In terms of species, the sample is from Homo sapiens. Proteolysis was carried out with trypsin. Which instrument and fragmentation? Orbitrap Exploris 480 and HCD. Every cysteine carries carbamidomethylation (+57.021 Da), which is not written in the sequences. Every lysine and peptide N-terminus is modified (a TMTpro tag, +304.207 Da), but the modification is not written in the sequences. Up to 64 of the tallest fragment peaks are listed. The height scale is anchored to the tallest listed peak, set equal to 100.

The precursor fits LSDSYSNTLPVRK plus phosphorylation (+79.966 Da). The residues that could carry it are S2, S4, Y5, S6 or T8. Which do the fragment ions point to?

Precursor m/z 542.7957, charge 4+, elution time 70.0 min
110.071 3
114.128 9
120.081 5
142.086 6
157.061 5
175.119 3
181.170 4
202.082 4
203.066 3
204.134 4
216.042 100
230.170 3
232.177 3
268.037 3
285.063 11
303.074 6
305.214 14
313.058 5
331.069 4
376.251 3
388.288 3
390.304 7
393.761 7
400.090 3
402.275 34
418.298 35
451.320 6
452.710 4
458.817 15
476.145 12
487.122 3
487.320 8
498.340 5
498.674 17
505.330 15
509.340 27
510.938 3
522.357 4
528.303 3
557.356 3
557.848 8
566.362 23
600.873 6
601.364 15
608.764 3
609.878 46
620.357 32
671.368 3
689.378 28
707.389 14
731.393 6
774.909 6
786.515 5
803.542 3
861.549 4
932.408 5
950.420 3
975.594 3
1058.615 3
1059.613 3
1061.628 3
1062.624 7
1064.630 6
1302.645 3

It sits on Y5: LSDSY(+79.97)SNTLPVRK. The ion evidence from b4+ at 707.389 and y9++ at 731.393 matches a modified Y5 and not a modification on S4. Localization to Y5 is in line with y8++ at 609.878 and b5+ at 950.420; localization to S6 is not. With the modification on Y5 there is a fit to b2+ at 505.330, b3+ at 620.357 and b4+ at 707.389; with it on S2 there is not.

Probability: 98%
Peak assignments: 202.08 (internal-SN), 203.07 (internal-SD), 216.04 (imm. Y(ph)), 303.07 (internal-SY(+79.97)-CO), 305.21 (intact tag), 313.06 (internal-SY(+79.97)-H2O), 331.07 (internal-SY(+79.97)), 390.30 (a1+), 393.76 (y4-NH3++), 402.28 (y4++), 418.30 (b1+), 451.32 (y1+), 458.82 (y5++), 487.32 (b2-H2O+), 505.33 (b2+), 509.34 (y6++), 557.36 (y7-H2O++), 557.85 (y7-NH3++), 566.36 (y7++), 600.87 (y8-H2O++), 601.36 (y8-NH3++), 609.88 (y8++), 620.36 (b3+), 689.38 (b4-H2O+), 707.39 (b4+), 731.39 (y9++), 774.91 (y10++), 786.52 (y4-NH3+), 803.54 (y4+), 932.41 (b5-H2O+), 950.42 (b5+)